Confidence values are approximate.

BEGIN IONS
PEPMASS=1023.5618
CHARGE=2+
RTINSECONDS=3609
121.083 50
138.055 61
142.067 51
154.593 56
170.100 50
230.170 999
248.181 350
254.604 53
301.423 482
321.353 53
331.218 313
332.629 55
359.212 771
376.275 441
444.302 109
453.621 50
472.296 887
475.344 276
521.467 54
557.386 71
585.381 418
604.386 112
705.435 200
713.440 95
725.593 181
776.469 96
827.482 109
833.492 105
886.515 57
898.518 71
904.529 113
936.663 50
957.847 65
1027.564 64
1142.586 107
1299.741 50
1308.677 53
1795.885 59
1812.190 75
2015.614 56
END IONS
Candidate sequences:
1) (tmt)-ELIQNAEDAGATEVK(tmt): 99%
Modifications: a TMT 6/10/11-plex tag on the N-terminus and a TMT 6/10/11-plex tag on K15 | Precursor mass error: +2.2 ppm | Bond coverage: 14 of 14 | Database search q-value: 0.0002 | From protein: Sacsin (Sacs, Q9JLC8) | Protein positions: 116-130 | Taxon: Mus musculus | Stretches of unproven order: none
Ions assigned: 230.17 is tag ion | 331.22 is a1 | 359.21 is b1 | 376.28 is y1 | 444.30 is a2 | 472.30 is b2 | 475.34 is y2 | 557.39 is a3 | 585.38 is b3 | 604.39 is y3 | 705.44 is y4 | 713.44 is b4 | 776.47 is y5 | 827.48 is b5 | 833.49 is y6 | 886.52 is y7-H2O | 898.52 is b6 | 904.53 is y7 | 1027.56 is b7 | 1142.59 is b8

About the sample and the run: Source species: Mus musculus. Protein cleavage by trypsin. Instrument: Q Exactive HF (fragmentation by HCD).